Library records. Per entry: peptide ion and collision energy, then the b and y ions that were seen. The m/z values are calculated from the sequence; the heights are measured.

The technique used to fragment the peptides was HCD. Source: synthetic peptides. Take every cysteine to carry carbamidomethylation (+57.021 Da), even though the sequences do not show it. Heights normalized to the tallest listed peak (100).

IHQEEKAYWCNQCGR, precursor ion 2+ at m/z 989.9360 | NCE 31
175.119:6% <y1> / 232.140:5% <y2> / 251.150:100% <b2> / 379.209:50% <b3> / 392.171:13% <y3> / 508.251:22% <b4> / 520.230:10% <y4> / 634.273:16% <y5> / 637.294:23% <b5> / 765.389:18% <b6>
794.303:34% <y6> / 836.426:21% <b7> / 864.865:11% <y13^2+> / 933.394:6% <y14^2+> / 980.383:39% <y7> / 999.489:14% <b8> / 1143.446:43% <y8> / 1185.569:10% <b9> / 1214.483:47% <y9> / 1342.578:14% <y10>
1471.620:10% <y11> / 1600.663:9% <y12>

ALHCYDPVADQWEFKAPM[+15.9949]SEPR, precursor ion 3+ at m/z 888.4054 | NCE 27
175.119:4% <y1> / 272.172:72% <y2> / 322.187:100% <b3> / 366.671:4% <y6^2+> / 402.189:4% <y7^2+> / 429.184:4% <b7^2+> / 466.237:8% <y8^2+> / 478.718:8% <b8^2+> / 482.218:32% <b4> / 514.237:4% <b9^2+>
539.771:16% <y9^2+> / 604.292:4% <y10^2+> / 635.780:4% <b11^2+> / 645.281:24% <b5> / 697.332:20% <y11^2+> / 728.819:8% <b12^2+> / 732.334:76% <y6> / 760.308:72% <b6> / 793.341:4% <b13^2+> / 803.372:68% <y7>
818.875:8% <y13^2+> / 854.393:8% <y14^2+> / 866.875:4% <b14^2+> / 931.467:32% <y8> / 952.454:80% <y16^2+> / 956.429:16% <b8> / 966.441:12% <b16^2+> / 1009.967:24% <y17^2+> / 1027.467:12% <b9> / 1078.535:28% <y9>
1091.499:40% <y18^2+> / 1142.494:24% <b10> / 1171.514:60% <y19^2+> / 1207.578:20% <y10> / 1240.044:4% <y20^2+> / 1270.552:20% <b11> / 1393.657:8% <y11> / 1585.674:8% <b13> / 1732.742:8% <b14>

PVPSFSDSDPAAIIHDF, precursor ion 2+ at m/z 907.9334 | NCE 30
166.086:5% <y1> / 197.128:63% <b2> / 294.181:9% <b3> / 381.213:6% <b4> / 418.172:100% <y3> / 528.282:9% <b5> / 531.256:32% <y4> / 615.314:3% <b6> / 644.340:12% <y5> / 715.377:7% <y6>
730.341:4% <b7> / 809.873:18% <y15^2+> / 859.407:67% <y16^2+> / 883.467:63% <y8> / 932.400:10% <b9> / 998.494:4% <y9> / 1085.526:10% <y10> / 1171.527:5% <b12> / 1200.553:3% <y11> / 1284.611:5% <b13>
1287.585:13% <y12> / 1397.695:7% <b14> / 1434.654:5% <y13> / 1521.686:3% <y14> / 1618.738:34% <y15>

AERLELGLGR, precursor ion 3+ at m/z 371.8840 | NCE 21
173.116:4% <y3^2+> / 175.119:2% <y1> / 201.087:3% <b2> / 201.627:5% <y4^2+> / 232.140:27% <y2> / 258.169:9% <y5^2+> / 300.161:16% <b5^2+> / 345.224:20% <y3> / 356.703:5% <b6^2+> / 357.188:5% <b3>
385.214:5% <b7^2+> / 402.246:100% <y4> / 457.283:22% <y8^2+> / 470.272:7% <b4> / 515.330:25% <y5> / 521.804:20% <y9^2+> / 599.315:69% <b5> / 644.373:2% <y6> / 712.399:9% <b6> / 769.420:13% <b7>